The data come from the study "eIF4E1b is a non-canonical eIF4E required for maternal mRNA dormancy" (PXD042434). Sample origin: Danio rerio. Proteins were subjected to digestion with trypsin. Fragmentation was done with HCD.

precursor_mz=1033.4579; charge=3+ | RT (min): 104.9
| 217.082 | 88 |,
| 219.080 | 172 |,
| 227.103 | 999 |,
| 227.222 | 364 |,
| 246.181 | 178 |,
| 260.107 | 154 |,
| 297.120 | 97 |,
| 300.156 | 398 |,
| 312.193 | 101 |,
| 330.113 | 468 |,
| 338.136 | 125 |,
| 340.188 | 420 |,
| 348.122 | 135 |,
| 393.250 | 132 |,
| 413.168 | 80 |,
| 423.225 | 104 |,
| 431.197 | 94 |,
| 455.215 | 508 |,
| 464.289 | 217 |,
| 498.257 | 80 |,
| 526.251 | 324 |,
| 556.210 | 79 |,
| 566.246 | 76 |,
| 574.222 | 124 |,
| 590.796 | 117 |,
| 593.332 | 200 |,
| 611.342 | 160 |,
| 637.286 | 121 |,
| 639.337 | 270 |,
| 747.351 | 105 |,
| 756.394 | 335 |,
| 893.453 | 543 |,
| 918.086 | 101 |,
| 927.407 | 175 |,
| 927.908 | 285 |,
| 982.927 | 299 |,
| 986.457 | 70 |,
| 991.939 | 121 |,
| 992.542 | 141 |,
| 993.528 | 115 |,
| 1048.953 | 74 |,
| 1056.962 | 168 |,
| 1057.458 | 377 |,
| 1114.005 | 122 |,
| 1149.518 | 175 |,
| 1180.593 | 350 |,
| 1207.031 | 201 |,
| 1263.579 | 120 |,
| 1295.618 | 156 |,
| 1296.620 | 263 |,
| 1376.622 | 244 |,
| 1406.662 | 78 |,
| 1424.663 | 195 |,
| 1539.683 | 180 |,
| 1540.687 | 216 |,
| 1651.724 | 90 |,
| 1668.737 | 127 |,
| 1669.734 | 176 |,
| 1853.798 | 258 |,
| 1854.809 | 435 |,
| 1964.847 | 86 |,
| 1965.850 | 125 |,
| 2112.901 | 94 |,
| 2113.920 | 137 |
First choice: MSEPEIDALMQGQEDEN(deam)GMVHYEAFVK
Certainty: secure
Close rivals: none in contention
PTMs: deamidation on N17
Molecular formula: C132H200N32O48S3
Precursor error: +5.3 ppm
Intensity explained: 66%
Cleavages seen: 16 of 26
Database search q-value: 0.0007
Organism: Danio rerio
Neutral mass: 3097.352 Da
Residues whose order the peaks leave open: M1-S2, P4-E5, I6-L9, M10-Q11, G12-Q13, G18-V20, V26-K27
Peak identities:
b2: 219.08
y2: 246.18
int. IDA: 300.16
b3-H2O: 330.11
int. PEI: 340.19
b3: 348.12
y3: 393.25
int. DALM: 431.20
int. PEID: 455.22
y4: 464.29
int. PEIDA: 526.25
b5-H2O: 556.21
b5: 574.22
y10++: 590.80
y5: 593.33
int. PEIDAL: 639.34
y6: 756.39
y7: 893.45
y16++: 927.41
y16++ 13C: 927.91
y17-NH3++: 982.93
b9: 986.46
y18++: 1056.96
y18++ 13C: 1057.46
y10: 1180.59
y11: 1295.62
y12-H2O: 1406.66
y12: 1424.66
y13: 1539.68
y13 13C: 1540.69
y14: 1668.74
y14 13C: 1669.73
y16: 1853.80
y16 13C: 1854.81
y17-NH3: 1964.85
y17-NH3 13C: 1965.85
y18: 2112.90
y18 13C: 2113.92